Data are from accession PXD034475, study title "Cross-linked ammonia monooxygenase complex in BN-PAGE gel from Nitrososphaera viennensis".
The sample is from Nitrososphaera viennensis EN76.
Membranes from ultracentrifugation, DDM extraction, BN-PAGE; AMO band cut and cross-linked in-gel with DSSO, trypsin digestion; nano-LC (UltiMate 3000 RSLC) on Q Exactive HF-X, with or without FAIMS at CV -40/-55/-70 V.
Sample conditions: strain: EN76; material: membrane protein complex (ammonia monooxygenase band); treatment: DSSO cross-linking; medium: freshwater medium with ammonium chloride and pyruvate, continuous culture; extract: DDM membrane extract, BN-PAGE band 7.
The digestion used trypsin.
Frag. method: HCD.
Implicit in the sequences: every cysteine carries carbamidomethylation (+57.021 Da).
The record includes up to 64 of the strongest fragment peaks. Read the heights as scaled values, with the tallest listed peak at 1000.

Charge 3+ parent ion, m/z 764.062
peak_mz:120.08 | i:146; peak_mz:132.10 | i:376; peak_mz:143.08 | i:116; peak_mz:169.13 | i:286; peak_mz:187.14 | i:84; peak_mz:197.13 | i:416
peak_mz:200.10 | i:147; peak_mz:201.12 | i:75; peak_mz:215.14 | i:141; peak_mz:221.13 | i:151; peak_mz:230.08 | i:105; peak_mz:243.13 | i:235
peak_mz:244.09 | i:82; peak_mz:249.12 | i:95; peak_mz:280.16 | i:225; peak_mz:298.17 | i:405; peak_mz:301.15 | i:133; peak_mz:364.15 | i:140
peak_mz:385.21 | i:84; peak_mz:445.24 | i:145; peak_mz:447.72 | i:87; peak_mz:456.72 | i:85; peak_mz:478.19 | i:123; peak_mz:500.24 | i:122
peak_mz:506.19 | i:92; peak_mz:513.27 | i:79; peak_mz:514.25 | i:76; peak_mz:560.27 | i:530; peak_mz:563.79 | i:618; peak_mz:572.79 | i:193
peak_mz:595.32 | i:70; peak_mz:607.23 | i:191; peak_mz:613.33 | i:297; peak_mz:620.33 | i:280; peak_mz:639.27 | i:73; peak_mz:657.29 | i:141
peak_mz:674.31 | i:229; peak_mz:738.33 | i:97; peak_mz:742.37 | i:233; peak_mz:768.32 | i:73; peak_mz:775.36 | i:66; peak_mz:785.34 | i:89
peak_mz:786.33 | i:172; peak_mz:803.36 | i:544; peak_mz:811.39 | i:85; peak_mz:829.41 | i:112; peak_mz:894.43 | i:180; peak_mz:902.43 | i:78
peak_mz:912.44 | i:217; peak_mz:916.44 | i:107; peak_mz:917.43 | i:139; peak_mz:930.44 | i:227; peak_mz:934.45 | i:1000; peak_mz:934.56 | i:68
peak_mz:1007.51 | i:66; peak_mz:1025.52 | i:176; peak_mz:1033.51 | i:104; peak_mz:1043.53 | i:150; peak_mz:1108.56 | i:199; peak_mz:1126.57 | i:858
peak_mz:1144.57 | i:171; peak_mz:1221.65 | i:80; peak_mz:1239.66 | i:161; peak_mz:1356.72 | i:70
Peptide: AAGTAQIESTLTLVPVTFDNEI
Certainty: 0.99
Modifications: none | Formula: C101H164N24O36 | Theoretical neutral mass: 2289.1740 Da | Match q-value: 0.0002 | Protein: Late embryogenesis abundant protein LEA-2 subgroup domain-containing protein (NVIE_013120, A0A060HQV1) | Measured neutral mass: 2289.164 Da
Peak assignments: 132.10 (y1), 738.33 (y6), 934.45 (y8), 1033.51 (y9), 143.08 (b2), 200.10 (b3), 301.15 (b4), 500.24 (b6), 613.33 (b7), 742.37 (b8), 829.41 (b9), 930.44 (b10), 1043.53 (b11), 1144.57 (b12), 1356.72 (b14), 243.13 (y2-H2O), 916.44 (y8-H2O), 917.43 (y8-NH3), 595.32 (b7-H2O), 811.39 (b9-H2O), 912.44 (b10-H2O), 1025.52 (b11-H2O), 1126.57 (b12-H2O), 1239.66 (b13-H2O), 169.13 (int. VP-CO), 187.14 (int. TL-CO), 197.13 (int. VP), 201.12 (int. VT), 215.14 (int. TL), 221.13 (int. TF-CO), 230.08 (int. DN), 244.09 (int. NE), 249.12 (int. TF), 280.16 (int. PVT-H2O), 298.17 (int. PVT), 364.15 (int. TFD), 445.24 (int. PVTF), 478.19 (int. TFDN), 506.19 (int. FDNE), 560.27 (int. PVTFD), 674.31 (int. PVTFDN), 120.08 (imm(F))